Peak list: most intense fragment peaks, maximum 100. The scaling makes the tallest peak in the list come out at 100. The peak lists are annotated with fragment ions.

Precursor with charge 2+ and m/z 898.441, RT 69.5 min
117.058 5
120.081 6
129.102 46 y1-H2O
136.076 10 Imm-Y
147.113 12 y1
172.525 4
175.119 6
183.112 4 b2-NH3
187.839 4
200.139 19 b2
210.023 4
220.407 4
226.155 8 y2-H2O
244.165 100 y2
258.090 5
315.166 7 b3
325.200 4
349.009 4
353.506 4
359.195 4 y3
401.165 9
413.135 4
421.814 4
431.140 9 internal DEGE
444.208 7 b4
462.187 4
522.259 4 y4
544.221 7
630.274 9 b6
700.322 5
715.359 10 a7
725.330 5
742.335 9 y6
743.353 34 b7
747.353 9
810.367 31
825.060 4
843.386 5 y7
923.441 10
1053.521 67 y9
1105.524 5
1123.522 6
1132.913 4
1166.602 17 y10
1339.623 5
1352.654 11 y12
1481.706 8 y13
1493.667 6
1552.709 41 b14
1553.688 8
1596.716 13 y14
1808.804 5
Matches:
  AKDEGELPLTGYYDPK - 99%
Mods: none
Monoisotopic mass: 1794.8676 Da
Explained intensity: 72%
Backbone bonds with an ion: 11 of 15
Protein's organism: Marchantia polymorpha
Residues the ladder does not order: A1-K2, G5-E6, P8-L9, G11-Y12

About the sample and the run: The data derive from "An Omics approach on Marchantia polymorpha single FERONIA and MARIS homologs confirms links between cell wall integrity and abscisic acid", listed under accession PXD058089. Sample species: Marchantia polymorpha. Recorded for this sample: run type: fraction series; material: thallus with rhizoids; pooled conditions: Tak-1, Tak-2, Mpfer-1, Mpmri-1; extract: strong cation exchange fractionation; fraction: SCX fraction 6. enzyme=trypsin. Mass spectrometer Q Exactive Plus, fragmentation HCD.